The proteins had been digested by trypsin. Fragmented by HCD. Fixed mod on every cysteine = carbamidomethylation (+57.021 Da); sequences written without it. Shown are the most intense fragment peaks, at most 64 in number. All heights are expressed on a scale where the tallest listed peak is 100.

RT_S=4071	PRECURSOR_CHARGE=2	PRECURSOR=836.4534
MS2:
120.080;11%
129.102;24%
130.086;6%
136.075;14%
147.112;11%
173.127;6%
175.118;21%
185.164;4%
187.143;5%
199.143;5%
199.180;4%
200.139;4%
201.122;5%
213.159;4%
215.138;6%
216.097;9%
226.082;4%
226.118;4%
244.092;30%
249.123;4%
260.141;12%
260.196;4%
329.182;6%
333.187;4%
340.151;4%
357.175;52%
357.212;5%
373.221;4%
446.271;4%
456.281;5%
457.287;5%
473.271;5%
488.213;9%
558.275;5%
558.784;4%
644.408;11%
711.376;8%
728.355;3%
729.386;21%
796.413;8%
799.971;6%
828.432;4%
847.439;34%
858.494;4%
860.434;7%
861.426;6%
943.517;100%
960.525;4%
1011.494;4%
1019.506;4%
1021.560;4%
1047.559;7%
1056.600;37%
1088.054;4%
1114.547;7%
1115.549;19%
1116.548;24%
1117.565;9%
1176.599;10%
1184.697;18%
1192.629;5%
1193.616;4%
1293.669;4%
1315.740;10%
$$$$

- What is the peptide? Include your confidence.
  {"NELMKLPSDVVTAVR": "almost certain, 99%"}

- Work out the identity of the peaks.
  y1 (175.118); y4 (446.271); y6 (644.408); y9 (943.517); y10 (1056.600); y11 (1184.697); y12 (1315.740); b2 (244.092); b3 (357.175); b4 (488.213); b6 (729.386); b2-18 (226.082); b3-17 (340.151); b6-18 (711.376); a2 (216.097); a3 (329.182); internal VT-28 (173.127); internal VV (199.143); internal VT (201.122); internal MK (260.141)

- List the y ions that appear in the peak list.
  y1, y4, y6, y9, y10, y11 and y12.

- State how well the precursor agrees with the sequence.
  The expected m/z is 836.4585, making the error -6.2 ppm.